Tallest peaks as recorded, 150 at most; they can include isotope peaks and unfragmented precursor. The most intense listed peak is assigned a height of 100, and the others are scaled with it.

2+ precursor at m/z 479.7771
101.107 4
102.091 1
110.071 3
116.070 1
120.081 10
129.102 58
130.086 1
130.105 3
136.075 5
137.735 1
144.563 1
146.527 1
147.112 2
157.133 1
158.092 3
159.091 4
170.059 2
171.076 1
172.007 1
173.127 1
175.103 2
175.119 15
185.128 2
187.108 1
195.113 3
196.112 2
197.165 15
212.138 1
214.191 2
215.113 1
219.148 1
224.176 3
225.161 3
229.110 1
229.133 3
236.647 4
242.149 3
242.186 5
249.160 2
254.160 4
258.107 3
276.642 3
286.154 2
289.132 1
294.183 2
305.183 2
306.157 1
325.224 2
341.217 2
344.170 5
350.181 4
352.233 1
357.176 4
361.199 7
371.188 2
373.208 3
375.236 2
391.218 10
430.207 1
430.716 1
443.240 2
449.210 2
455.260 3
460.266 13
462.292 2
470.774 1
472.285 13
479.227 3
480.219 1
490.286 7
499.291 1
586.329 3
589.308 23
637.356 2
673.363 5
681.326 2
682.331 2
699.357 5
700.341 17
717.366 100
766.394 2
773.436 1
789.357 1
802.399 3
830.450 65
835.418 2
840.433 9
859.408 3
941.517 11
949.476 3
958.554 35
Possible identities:
- KIQEVWR	confident
Chemical formula: C44H71N13O11; Theoretical neutral mass: 957.5396 Da; Explained intensity: 51%; Order not shown by the fragments: none
Peak annotations: 717.366 is y5; 830.450 is y6; 589.308 is y4; 700.341 is y5-NH3; 175.119 is y1; 460.266 is y3; 361.199 is y2; 699.357 is y5-H2O; 242.186 is b2; 344.170 is y2-NH3; 350.181 is y5-H2O^2+; 357.176 is int(QEV); 159.091 is W immonium; 101.107 is a1; 224.176 is b2-H2O; 225.161 is b2-NH3; 242.149 is int(IQ); 158.092 is y1-NH3; 258.107 is int(QE); 214.191 is a2; 286.154 is y4-H2O^2+; 443.240 is y3-NH3; 499.291 is b4; 470.774 is p-H2O^2+; 352.233 is b3-H2O
Likely interfering peptide: RPHVFESNPSIR [z=3] - 254.160 is b2; 375.236 is y3; 391.218 is b3; 472.285 is y4; 490.286 is b4; 586.329 is y5; 637.356 is b5; 673.363 is y6; 766.394 is b6; 802.399 is y7; 949.476 is y8

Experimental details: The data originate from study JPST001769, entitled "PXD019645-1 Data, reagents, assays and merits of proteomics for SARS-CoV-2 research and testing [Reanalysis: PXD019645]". Digestion was done with trypsin. The experiment used Orbitrap Fusion Lumos as its mass spectrometer.